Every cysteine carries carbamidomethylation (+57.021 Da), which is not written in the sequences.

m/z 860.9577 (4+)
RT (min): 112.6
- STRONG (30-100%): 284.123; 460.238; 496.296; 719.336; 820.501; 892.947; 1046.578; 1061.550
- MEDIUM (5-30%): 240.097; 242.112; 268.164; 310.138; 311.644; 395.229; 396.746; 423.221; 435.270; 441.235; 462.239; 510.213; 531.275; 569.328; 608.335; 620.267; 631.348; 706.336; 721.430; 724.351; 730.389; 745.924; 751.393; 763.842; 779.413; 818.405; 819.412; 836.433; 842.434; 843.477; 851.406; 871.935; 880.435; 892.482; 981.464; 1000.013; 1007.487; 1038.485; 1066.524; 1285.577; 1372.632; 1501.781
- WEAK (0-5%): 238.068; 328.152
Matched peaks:
* 496.296 = y4
* 779.413 = y7 +PAN[Deamidated]
* 836.433 = y8 +G
* 1061.550 = y10 +PQ
* 531.275 = y10²⁺
* 1501.781 = y14
* 751.393 = y14²⁺
* 892.947 = y17²⁺ +PGE
* 1000.013 = y19²⁺ +TL
* 721.430 = b7
* 820.501 = b8 +V
* 1046.578 = b10 +PE
* 819.412 = y8-NH3
* 268.164 = internal PVA
* 284.123 = internal PGE
* 310.138 = internal PET-H2O
* 328.152 = internal PET
* 423.221 = internal PEPV
* 441.235 = internal ETLP
Assignment: VLGKPEPVPEPVAETLPGEPETLPQGPAN[Deamidated]AHLR - 0.90
Modified residues: deamidation on N29; Mass error: +0.9 ppm; Share of listed intensity explained: 58%; Protein match: Protein AATF (Aatf, Q9JKX4); Location: 385-417; Taxon: Mus musculus; Residues whose order the peaks leave open: V1-P7, P9-E10, P11-E14, T15-L16, P17-E19, P20-L23, P24-Q25, P27-N29, A30-R33

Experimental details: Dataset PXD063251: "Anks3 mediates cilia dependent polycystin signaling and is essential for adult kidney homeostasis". The specimen is from Mus musculus. The peptides come from proteins digested with trypsin. The experiment used Q Exactive Plus as its mass spectrometer.